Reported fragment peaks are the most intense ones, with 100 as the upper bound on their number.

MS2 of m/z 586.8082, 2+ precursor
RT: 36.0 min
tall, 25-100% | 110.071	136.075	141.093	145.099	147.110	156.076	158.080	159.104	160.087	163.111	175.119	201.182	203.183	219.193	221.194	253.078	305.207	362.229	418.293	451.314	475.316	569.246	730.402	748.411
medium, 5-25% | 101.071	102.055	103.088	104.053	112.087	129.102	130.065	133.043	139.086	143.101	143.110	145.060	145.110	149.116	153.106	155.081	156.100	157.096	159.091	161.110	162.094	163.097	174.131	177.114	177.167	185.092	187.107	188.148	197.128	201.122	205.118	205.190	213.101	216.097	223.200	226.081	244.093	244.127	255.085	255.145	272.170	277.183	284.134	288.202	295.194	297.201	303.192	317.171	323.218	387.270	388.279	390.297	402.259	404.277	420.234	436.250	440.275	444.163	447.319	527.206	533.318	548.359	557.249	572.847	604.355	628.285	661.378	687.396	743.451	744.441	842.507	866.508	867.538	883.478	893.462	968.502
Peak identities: y2+ 205.118 | y6+ 569.246 | b1+ 418.293 | b2+ 475.316 | b3+ 604.355 | b4+ 661.378 | b5+ 748.411 | b7+ 968.502 | y2-H2O+ 187.107 | y3-H2O+ 244.127 | b5-H2O+ 730.402 | b6-H2O+ 893.462 | a1+ 390.297 | a2+ 447.319 | int GEG-H2O 226.081 | int GEG 244.093 | Imm-E 102.055 | Imm-Y 136.075
Proposed peptides:
1) (itraq8)-LGEGSYGSV [confident]
Formula: C44[13C]7H81N12[15N]O18
Monoisotopic mass: 1171.6028 Da
Precursor mass error: -0.8 ppm
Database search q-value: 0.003
Measured neutral mass: 1171.602 Da

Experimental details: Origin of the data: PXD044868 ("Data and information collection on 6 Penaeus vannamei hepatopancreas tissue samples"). Sampled organism(s): Penaeus vannamei. The sample: material: hepatopancreas; treatment: white spot syndrome virus infection; time: 12 h post infection. Peptides were generated by digestion with trypsin. Instrument used: Q Exactive HF.